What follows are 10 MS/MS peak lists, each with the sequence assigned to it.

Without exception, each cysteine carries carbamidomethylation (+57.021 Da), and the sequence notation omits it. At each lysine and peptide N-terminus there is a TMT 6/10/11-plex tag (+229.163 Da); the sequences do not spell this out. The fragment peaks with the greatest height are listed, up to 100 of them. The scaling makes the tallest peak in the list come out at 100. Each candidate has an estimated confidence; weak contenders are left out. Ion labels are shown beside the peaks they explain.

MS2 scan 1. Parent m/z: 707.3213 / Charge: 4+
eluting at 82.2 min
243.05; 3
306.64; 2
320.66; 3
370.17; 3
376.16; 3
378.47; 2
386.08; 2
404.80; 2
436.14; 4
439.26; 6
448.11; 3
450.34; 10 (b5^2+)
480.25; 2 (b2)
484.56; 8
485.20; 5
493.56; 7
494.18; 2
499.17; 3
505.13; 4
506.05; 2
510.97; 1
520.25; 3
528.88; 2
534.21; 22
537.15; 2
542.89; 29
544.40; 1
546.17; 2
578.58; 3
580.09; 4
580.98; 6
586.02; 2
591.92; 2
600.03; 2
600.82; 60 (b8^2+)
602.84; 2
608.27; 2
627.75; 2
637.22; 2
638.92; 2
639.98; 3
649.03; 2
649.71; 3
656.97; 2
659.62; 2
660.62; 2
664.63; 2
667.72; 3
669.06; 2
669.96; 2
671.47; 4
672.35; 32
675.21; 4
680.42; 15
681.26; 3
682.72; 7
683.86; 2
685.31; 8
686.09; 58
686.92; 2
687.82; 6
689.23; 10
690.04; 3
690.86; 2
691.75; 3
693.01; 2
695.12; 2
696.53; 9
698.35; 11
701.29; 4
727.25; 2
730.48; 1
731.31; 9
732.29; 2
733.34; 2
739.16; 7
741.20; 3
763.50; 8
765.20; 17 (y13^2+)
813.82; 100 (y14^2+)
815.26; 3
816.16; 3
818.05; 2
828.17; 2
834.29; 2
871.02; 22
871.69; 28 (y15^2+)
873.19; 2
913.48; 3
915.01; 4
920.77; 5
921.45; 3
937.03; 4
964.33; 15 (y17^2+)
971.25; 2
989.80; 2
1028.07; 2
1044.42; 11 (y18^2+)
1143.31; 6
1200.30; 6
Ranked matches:
- HLCVCSVDPPGCTDIDDALHCR	99%
Monoisotopic mass: 2825.2556 Da
Explained intensity: 34%
Cleavages seen: 6 of 21
Order not fixed by the main ion series: H1-L2, C3-V4, S6-V7, P10-R22

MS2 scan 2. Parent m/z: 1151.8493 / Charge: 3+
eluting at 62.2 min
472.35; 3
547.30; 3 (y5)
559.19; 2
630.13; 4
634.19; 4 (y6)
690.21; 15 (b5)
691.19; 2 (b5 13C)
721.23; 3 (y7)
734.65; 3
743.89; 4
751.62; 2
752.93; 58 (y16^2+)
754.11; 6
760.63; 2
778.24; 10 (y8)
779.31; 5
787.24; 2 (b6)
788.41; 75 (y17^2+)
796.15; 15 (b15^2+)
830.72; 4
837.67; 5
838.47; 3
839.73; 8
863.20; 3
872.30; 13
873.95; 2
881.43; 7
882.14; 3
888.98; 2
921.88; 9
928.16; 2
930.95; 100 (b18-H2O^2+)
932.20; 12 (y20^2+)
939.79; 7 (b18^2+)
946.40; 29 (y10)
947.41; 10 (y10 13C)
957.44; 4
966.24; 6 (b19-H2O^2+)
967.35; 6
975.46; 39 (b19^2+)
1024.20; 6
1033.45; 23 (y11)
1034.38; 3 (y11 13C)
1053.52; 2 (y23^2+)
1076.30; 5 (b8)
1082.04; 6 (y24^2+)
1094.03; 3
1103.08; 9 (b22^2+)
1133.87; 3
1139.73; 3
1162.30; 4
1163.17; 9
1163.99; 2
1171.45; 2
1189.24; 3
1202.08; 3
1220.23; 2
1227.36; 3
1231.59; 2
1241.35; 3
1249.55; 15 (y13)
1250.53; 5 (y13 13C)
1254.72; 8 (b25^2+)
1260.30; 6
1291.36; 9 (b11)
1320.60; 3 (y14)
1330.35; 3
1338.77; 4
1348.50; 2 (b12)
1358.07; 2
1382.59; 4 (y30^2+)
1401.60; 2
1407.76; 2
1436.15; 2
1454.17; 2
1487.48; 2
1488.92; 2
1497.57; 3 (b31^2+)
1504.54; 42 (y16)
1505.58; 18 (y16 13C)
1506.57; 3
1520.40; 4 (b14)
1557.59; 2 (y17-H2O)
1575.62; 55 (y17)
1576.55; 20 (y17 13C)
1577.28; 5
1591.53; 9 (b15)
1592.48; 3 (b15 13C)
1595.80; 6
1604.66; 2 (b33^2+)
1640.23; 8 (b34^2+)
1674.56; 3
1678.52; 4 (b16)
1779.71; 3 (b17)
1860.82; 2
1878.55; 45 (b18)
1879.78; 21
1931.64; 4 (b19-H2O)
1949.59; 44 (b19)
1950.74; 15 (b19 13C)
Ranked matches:
- GEGGCPCESGAGGDASTVAPSASESPAGSSSTLAR	99%
Monoisotopic mass: 3452.5259 Da
Explained intensity: 78%
Cleavages seen: 22 of 34
Order not fixed by the main ion series: G1-C5, C7-E8, S9-A11, G13-D14, P20-S21, S23-E24, P26-A27, T32-L33

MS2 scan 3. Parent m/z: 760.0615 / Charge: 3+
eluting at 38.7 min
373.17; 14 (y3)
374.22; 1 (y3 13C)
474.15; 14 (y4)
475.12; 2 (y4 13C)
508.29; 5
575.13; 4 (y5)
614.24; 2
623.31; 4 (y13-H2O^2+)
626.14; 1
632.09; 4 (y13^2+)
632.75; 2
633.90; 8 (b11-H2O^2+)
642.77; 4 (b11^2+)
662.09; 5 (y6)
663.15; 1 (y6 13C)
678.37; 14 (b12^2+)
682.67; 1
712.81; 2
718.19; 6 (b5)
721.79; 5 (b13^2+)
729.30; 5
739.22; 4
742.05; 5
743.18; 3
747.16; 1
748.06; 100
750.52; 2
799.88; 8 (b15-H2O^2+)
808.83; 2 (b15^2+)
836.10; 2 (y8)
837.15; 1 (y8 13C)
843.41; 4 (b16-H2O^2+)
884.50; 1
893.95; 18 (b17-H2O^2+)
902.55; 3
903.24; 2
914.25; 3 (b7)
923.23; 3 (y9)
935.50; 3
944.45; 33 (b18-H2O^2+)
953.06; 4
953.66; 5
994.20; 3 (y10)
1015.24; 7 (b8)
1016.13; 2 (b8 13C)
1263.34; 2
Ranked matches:
- SNISSPVTPTAASSSSTTPTR	99%
Monoisotopic mass: 2277.1651 Da
Explained intensity: 53%
Cleavages seen: 10 of 20
Order not fixed by the main ion series: S1-S5, P6-V7, P9-A11, P19-R21

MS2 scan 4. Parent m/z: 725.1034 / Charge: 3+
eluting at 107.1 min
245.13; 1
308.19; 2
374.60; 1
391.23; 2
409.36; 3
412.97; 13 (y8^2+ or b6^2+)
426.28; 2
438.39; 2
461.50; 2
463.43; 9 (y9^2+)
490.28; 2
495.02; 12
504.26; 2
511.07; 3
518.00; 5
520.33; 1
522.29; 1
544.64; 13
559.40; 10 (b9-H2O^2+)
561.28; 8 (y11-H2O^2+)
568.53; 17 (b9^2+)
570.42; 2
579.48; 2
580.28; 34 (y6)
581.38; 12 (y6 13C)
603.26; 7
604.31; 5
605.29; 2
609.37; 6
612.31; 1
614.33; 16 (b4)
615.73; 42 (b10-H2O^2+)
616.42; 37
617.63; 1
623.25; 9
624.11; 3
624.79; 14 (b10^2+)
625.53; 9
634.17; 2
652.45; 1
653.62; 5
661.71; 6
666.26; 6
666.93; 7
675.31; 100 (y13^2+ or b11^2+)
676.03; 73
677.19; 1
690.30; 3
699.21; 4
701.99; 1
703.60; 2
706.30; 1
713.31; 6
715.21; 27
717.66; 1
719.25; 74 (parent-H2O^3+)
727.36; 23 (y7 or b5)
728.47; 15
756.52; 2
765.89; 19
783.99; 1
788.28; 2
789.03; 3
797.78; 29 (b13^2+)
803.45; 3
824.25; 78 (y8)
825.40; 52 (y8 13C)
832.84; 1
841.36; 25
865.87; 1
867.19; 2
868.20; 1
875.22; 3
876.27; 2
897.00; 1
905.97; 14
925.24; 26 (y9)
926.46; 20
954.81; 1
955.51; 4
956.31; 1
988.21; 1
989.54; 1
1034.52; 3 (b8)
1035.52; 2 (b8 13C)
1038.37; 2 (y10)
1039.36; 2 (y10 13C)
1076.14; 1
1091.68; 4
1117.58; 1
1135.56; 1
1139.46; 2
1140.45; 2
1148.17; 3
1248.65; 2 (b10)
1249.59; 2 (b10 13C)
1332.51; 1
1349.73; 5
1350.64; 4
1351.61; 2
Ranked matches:
- LSLALPPLTLTPFPGPGPR	99%
Monoisotopic mass: 2172.2874 Da
Explained intensity: 57%
Cleavages seen: 6 of 18
Order not fixed by the main ion series: L1-A4, L5-L8, P12-F13, P14-R19

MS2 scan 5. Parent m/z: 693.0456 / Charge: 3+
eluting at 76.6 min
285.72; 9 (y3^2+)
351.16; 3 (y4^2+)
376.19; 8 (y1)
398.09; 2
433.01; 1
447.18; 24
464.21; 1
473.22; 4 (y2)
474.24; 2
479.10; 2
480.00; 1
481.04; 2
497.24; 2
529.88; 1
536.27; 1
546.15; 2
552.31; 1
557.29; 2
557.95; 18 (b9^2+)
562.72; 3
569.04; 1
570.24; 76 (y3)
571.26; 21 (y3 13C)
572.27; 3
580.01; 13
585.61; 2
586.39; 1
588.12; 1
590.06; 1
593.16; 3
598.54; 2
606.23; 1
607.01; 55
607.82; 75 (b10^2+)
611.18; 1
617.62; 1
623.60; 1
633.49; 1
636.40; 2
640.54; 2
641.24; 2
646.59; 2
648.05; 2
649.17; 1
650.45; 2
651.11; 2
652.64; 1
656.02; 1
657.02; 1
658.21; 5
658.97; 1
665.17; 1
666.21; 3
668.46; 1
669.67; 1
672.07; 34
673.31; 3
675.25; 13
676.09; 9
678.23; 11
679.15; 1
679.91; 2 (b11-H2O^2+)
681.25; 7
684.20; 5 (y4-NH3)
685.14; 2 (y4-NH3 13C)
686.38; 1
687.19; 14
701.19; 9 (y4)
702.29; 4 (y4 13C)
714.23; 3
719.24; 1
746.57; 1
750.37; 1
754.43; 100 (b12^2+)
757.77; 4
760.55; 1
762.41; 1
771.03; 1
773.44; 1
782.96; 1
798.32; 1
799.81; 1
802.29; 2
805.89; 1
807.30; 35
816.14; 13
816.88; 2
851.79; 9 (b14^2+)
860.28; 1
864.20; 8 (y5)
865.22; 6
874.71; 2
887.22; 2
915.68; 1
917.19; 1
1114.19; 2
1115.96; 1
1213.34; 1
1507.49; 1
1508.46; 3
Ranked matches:
- TCVPALDAGVYMPPK	99%
Monoisotopic mass: 2076.1154 Da
Explained intensity: 50%
Cleavages seen: 6 of 14
Order not fixed by the main ion series: T1-G9

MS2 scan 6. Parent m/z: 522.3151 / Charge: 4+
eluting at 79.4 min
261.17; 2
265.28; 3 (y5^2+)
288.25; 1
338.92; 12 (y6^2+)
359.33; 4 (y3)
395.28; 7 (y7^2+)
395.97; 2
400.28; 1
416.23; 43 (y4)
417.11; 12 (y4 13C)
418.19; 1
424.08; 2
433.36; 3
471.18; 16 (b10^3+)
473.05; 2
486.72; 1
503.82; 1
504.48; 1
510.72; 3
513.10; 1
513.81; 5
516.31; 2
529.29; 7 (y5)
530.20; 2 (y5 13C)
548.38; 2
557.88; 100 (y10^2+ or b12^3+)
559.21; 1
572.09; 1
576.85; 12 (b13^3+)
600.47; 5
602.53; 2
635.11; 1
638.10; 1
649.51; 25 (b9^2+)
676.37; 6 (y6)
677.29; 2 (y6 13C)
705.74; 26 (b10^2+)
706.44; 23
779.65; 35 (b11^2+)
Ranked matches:
- ILHHLEEPVIFIGALR	99%
Monoisotopic mass: 2085.2302 Da
Explained intensity: 83%
Cleavages seen: 5 of 15
Order not fixed by the main ion series: I1-V9, A14-R16

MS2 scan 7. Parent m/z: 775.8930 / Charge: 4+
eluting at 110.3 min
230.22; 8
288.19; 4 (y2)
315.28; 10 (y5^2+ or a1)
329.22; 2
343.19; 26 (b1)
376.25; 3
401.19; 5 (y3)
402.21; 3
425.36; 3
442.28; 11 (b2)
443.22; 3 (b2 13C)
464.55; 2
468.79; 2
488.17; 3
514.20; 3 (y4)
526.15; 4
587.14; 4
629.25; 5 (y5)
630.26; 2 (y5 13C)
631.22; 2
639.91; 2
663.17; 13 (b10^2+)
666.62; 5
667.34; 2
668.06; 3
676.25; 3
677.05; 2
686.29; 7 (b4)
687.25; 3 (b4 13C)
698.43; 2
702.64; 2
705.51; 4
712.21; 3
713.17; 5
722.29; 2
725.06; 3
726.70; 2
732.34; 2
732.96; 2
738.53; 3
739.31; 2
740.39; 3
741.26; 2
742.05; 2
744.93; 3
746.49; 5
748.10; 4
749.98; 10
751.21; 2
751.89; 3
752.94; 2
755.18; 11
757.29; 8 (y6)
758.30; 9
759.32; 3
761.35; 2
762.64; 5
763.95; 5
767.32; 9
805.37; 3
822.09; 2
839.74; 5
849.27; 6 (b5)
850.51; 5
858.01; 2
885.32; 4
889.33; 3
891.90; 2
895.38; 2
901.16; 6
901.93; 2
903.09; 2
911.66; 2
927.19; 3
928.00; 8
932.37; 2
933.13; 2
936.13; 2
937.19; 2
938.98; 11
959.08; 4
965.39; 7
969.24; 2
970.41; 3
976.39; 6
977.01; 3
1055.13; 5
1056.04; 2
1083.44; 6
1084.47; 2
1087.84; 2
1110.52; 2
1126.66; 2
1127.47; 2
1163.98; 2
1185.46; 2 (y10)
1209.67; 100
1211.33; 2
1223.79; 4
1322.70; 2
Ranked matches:
- IVPFYSGGNCVTDEFEEGIQDIILR	99%
Monoisotopic mass: 3099.5426 Da
Explained intensity: 22%
Cleavages seen: 11 of 24
Order not fixed by the main ion series: P3-F4, S6-C10, V11-F15, E16-I19, L24-R25

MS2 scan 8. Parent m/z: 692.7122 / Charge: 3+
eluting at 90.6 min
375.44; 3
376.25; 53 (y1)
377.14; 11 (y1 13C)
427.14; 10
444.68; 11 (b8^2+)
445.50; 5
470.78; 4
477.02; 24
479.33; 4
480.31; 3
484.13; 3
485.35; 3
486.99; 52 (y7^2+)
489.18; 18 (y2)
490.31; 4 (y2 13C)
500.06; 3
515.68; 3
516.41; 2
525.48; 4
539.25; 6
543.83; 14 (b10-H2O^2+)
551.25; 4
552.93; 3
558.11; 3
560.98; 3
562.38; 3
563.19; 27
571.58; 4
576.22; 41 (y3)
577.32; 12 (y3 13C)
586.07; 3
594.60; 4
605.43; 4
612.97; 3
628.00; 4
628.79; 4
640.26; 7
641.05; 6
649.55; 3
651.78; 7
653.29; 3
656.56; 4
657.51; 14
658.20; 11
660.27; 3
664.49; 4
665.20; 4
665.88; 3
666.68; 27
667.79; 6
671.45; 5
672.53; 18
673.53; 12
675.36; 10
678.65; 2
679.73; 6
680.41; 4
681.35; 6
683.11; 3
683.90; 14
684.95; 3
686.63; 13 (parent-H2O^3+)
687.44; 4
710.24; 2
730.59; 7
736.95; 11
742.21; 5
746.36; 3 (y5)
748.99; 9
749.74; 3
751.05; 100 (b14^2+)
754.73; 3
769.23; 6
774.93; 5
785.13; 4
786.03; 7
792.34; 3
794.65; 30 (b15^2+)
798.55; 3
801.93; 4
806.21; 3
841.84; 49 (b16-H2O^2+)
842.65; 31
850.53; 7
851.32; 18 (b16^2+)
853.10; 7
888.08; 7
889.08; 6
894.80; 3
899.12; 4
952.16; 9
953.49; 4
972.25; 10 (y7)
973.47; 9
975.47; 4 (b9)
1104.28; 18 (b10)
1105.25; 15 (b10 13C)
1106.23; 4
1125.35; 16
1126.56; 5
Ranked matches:
- TGSGADGLSEPEGISLK	99%
Monoisotopic mass: 2075.1152 Da
Explained intensity: 48%
Cleavages seen: 7 of 16
Order not fixed by the main ion series: T1-L8, P11-E12, G13-I14

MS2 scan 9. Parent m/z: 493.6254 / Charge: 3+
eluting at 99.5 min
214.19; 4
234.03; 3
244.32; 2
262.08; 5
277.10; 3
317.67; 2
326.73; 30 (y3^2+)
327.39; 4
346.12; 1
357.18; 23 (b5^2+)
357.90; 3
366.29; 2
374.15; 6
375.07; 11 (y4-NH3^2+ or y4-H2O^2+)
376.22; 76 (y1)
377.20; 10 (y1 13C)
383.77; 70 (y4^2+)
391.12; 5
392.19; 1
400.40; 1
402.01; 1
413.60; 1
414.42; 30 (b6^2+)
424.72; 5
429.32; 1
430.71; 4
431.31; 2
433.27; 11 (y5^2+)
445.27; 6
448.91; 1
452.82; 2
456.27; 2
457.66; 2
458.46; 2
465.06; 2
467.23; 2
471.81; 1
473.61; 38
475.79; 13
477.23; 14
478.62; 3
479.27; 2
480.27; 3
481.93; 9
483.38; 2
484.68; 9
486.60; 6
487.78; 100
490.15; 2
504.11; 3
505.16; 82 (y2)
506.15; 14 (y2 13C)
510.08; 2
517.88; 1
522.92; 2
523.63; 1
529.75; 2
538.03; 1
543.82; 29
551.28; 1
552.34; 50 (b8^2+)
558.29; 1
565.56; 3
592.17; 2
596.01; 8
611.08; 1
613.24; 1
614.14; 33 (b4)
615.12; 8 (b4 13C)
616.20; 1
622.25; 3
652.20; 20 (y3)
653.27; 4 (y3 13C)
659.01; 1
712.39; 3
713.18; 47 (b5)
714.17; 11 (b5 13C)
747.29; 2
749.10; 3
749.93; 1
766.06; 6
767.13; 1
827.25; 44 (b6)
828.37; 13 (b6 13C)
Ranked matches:
- VDGLVNFEK	99%
Monoisotopic mass: 1477.8546 Da
Explained intensity: 62%
Cleavages seen: 5 of 8
Order not fixed by the main ion series: V1-L4

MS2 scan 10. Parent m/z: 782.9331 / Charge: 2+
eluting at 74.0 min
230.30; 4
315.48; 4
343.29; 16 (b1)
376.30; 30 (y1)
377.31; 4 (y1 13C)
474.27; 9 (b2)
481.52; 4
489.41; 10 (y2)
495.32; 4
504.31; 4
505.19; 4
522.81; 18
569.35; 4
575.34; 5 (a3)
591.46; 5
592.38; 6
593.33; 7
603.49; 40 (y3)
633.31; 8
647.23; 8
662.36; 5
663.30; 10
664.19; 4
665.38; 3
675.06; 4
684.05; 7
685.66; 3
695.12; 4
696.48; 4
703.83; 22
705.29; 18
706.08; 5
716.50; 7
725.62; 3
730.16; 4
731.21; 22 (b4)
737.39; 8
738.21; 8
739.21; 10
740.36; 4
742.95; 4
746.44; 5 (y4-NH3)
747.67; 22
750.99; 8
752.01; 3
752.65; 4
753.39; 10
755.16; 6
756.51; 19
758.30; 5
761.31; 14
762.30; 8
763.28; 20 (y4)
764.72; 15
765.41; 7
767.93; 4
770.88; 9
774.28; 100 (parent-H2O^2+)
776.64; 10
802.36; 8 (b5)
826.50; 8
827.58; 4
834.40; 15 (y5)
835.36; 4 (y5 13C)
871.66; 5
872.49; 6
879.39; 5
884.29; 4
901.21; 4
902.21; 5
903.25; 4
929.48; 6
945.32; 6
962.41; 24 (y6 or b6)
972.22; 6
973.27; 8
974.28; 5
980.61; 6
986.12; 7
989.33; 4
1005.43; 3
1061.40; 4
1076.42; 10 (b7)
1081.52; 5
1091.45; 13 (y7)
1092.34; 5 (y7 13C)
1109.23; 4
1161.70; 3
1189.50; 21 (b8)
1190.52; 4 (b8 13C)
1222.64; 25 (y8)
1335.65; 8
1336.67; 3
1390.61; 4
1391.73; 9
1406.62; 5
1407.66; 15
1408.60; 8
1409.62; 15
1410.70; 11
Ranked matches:
- LMEQACNIK	99%
Monoisotopic mass: 1563.8519 Da
Explained intensity: 41%
Cleavages seen: 7 of 8
Order not fixed by the main ion series: E3-Q4

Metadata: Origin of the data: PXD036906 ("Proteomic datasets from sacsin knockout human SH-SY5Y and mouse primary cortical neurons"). The sample comes from Mus musculus. The proteins underwent trypsin digestion. The peptide ions were fragmented by CID. MS2 resolution: low (0.5 m/z tolerance).